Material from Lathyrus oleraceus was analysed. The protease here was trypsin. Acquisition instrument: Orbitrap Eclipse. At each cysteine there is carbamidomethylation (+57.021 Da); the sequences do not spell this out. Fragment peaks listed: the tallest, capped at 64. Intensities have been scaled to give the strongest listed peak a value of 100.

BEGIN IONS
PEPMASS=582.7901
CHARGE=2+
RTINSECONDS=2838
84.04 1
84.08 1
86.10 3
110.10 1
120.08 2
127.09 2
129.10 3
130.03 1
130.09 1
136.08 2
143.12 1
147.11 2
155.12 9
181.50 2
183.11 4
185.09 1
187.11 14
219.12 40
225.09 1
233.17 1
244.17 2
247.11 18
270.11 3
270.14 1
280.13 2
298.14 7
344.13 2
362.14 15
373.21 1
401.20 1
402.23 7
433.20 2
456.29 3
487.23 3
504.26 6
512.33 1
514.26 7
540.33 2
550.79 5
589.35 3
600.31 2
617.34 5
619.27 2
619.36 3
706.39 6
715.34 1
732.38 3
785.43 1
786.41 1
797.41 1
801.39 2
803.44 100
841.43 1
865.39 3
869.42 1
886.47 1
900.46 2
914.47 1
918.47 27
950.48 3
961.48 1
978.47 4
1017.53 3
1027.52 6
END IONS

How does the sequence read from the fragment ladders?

The precursor sits at m/z 582.7901 with charge 2+, so the neutral mass is 1163.566 Da.

y ions: C-terminus first, starting mass water plus a proton (19.018):
y2 187.11: +168.09 = maybe A + P; order not shown
y4 456.29: +269.18 = maybe L/I + R; order not shown
y5 619.36: +163.07 = Y
y6 706.39: +87.03 = S
y7 803.44: +97.05 = P
y8 918.47: +115.03 = D
y9 1017.53: +99.06 = V
Last y ion to MH+: 147.04 = M(+15.99)

b series, reading in from the N-terminus, initial value a proton (1.007):
b2 247.11: +246.10 = maybe M(+15.99) + V; order not shown
b3 362.14: +115.03 = D
b? 865.39: +503.25 = a stretch that the mass alone does not identify
b? 978.47: +113.08 = L/I
Taking water and the last b ion from MH+ leaves 168.09 = maybe A + P; order not shown

Given the precursor mass, the b ion at 865.39 and the y ion at 456.29 break bonds that are 156.10 apart: R

Reading, N- to C-terminus: M[+15.9949]VDPSYRL<168.09> (unresolved stretches are given as masses). Leu and Ile weigh the same, so both are written L.

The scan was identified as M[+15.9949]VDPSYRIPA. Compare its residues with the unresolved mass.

- PA: calculated 168.090, observed 168.09
Whole peptide: calculated 1163.564 Da, measured 1163.566.

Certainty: 99%
Annotated peaks: 803.44 y7, 219.12 a2, 918.47 y8, 247.11 b2, 362.14 b3, 187.11 y2, 298.14 b3-CH4SO, 402.23 y7++, 706.39 y6, 504.26 int PSYR, 550.79 precursor-CH4SO++, 617.34 int PSYRI, 978.47 b8, 183.11 b2-CH4SO, 865.39 b7, 950.48 a8, 86.10 L/I immonium, 456.29 y4, 619.36 y5, 1017.53 y9, 433.20 b7++, 136.08 Y immonium, 900.46 y8-H2O, 801.39 b7-CH4SO, 344.13 b3-H2O, 785.43 y7-H2O, 185.09 int PS